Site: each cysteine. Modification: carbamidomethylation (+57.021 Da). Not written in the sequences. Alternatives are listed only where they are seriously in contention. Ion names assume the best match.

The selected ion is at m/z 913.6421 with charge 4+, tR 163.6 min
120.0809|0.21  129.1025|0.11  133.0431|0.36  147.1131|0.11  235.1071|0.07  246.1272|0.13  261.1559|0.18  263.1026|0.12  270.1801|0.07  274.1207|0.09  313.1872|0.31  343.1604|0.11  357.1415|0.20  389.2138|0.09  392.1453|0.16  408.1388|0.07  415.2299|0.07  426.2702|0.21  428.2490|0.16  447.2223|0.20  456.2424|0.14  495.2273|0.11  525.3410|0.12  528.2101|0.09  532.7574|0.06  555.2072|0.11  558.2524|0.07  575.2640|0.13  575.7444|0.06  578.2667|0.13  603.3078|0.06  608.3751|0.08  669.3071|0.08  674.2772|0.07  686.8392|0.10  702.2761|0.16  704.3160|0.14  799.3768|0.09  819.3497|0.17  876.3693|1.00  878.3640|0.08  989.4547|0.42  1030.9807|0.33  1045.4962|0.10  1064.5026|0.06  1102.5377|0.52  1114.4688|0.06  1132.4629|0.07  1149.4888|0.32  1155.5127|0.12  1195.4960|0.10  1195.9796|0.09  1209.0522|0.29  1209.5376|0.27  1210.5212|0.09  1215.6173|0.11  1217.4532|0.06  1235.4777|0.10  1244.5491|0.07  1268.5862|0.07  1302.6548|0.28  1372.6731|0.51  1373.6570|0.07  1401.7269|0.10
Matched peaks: 120.0809 [imm F]; 129.1025 [y1-18]; 133.0431 [imm C(cam)]; 147.1131 [y1]; 235.1071 [a2]; 246.1272 [int. LC-28]; 261.1559 [y2]; 263.1026 [b2]; 274.1207 [int. LC]; 357.1415 [int. PGSD]; 392.1453 [b3]; 408.1388 [int. DEY]; 447.2223 [y4]; 495.2273 [y9^2]; 555.2072 [b4]; 558.2524 [y5-17]; 702.2761 [b5]; 704.3160 [y6]; 819.3497 [y7]; 876.3693 [y8]; 989.4547 [y9]; 1030.9807 [y18^2]; 1132.4629 [y10-17]; 1149.4888 [y10]; 1195.4960 [b21^2]; 1209.0522 [y22^2]; 1217.4532 [b10-18]; 1235.4777 [b10]; 1244.5491 [y23^2]
Rank 1: FDEYFSQSCAPGSDPRSNLCALCIGDEQGENK
Confidence: 0.99
Modified residues: only the fixed ones
Molecular formula: C151H227N43O57S3
Calculated mass: 3650.5348 Da
Share of listed intensity explained: 54%
Organism: Homo sapiens
Order not fixed by the main ion series: F1-D2, S6-C9, P11-D14, P15-A21, E27-Q28, G29-E30

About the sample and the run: This one is from Homo sapiens. Experimental condition: material: colorectal tissue, microdissected cells (FFPE); clinical group: cancer. Digest: trypsin. How were the ions fragmented? By HCD.